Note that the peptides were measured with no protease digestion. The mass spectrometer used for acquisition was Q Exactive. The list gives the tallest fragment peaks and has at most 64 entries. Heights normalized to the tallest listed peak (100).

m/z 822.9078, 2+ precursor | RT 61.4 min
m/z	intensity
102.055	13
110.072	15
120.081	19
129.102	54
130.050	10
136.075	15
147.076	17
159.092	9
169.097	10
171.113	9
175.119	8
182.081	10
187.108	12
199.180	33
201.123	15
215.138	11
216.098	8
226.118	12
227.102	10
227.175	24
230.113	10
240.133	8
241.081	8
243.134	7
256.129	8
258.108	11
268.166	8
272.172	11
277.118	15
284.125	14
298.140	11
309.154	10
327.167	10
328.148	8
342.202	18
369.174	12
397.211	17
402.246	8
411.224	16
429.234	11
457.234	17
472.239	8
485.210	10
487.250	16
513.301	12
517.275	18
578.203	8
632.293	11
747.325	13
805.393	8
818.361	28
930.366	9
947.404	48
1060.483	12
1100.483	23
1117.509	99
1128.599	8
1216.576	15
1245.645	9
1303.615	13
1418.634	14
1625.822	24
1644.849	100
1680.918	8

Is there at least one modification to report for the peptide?
No, none to report.

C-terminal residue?
N, asparagine.

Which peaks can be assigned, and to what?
{"402.25": "y3 +RLN", "517.28": "y4 +D", "632.29": "y5 +D", "747.33": "y6 +D", "818.36": "y7 +A", "947.40": "y8 +E", "1060.48": "y9 +I", "1117.51": "y10 +G", "1216.58": "y11 +V", "1303.62": "y12 +S", "1418.63": "y13 +D", "227.18": "b2 +IL", "342.20": "b3 +D", "429.23": "b4 +S", "1100.48": "y10-NH3", "411.22": "b4-H2O", "199.18": "a2", "102.06": "E immonium"}

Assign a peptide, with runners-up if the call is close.
#1 ILDSVGIEADDDRLN (99%)

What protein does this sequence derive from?
Large ribosomal subunit protein P2 (Rplp2, P99027), residues 26 to 40.